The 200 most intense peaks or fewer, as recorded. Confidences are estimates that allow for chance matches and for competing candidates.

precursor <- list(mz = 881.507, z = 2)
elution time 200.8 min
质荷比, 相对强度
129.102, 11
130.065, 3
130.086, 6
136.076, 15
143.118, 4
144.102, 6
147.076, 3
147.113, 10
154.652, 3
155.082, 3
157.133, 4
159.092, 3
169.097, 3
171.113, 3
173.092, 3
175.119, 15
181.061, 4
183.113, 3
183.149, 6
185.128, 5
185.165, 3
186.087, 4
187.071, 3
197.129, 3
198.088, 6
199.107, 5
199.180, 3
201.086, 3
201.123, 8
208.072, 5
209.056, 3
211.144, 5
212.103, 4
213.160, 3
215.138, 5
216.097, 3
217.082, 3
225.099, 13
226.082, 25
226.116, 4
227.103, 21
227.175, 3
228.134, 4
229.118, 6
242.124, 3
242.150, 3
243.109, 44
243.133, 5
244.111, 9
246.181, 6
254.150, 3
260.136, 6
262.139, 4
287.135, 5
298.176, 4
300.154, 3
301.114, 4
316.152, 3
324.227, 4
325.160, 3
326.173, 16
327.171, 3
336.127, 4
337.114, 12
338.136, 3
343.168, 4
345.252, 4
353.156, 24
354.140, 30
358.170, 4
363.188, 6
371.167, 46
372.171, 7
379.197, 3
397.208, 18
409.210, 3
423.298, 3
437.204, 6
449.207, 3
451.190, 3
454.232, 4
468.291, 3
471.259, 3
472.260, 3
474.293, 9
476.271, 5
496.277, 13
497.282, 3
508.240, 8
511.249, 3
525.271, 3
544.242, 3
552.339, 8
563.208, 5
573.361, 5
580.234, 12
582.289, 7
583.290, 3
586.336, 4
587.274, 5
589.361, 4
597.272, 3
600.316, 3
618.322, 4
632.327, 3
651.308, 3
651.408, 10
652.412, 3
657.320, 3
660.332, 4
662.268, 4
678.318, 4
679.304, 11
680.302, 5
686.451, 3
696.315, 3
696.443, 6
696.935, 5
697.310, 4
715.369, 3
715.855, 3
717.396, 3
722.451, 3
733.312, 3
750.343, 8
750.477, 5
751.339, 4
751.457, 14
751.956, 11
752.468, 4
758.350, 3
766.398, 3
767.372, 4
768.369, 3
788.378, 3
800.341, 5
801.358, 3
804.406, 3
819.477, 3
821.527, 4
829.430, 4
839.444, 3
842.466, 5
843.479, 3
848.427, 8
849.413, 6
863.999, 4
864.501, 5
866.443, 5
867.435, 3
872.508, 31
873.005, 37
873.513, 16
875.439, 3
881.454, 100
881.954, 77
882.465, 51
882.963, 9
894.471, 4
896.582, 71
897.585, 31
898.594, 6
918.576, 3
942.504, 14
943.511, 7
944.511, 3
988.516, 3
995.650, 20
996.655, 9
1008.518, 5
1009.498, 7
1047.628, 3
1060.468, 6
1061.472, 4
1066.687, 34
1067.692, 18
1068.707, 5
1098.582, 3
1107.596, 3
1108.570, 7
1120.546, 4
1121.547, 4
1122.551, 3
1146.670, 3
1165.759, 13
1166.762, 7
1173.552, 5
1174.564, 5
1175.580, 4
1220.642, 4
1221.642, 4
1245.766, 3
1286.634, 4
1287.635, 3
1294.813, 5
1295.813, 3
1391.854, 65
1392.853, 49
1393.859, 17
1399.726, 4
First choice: QNQPEVAVPLLVEVVK
Match probability: 0.99
Mods: none
Calculated mass: 1761.0036 Da
Cleavages seen: 12 of 15
Precursor neutral mass: 1760.999 Da
Fragment matches: 129.102 y1-H2O, 130.086 y1-NH3, 143.118 int. VA-CO, 147.113 y1, 171.113 int. VA, 183.149 int. PL-CO, 185.165 int. LV-CO, 197.129 int. VP, 199.107 int. PE-CO, 199.180 int. LL-CO, 201.123 int. EV-CO, 211.144 int. PL, 213.160 int. LV, 225.099 b2-H2O, 226.082 b2-NH3, 226.116 int. QP, 227.103 int. PE, 227.175 int. LL, 229.118 int. EV, 243.109 b2, 244.111 b2+i, 246.181 y2, 300.154 int. EVA, 324.227 int. PLL, 326.173 int. PEV, 327.171 int. PEV+i, 343.168 a3, 345.252 y3, 353.156 b3-H2O, 354.140 b3-NH3, 371.167 b3, 372.171 b3+i, 397.208 int. PEVA, 423.298 int. VPLL, 451.190 b4-NH3, 454.232 int. QPEV, 474.293 y4, 496.277 int. PEVAV, 497.282 int. PEVAV+i, 552.339 int. PLLVE, 573.361 y5, 580.234 b5-NH3, 651.408 int. PLLVEV, 652.412 int. PLLVEV+i, 678.318 b6-H2O, 679.304 b6-NH3, 680.302 b6-NH3+i, 686.451 y6, 750.343 b7-NH3, 751.339 b7-NH3+i, 751.457 y14-H2O²⁺, 751.956 y14-H2O²⁺+i, 752.468 y14-H2O²⁺+2i, 767.372 b7, 768.369 b7+i, 848.427 b8-H2O, 849.413 b8-NH3, 866.443 b8, 867.435 b8+i, 872.508 p-H2O²⁺, 873.005 p-NH3²⁺, 873.513 p-NH3²⁺+i, 896.582 y8, 897.585 y8+i, 898.594 y8+2i, 995.650 y9, 996.655 y9+i, 1066.687 y10, 1067.692 y10+i, 1068.707 y10+2i, 1165.759 y11, 1166.762 y11+i, 1391.854 y13, 1392.853 y13+i, 1393.859 y13+2i

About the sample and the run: Cleaved with trypsin. MS/MS on Q Exactive, fragmentation by HCD.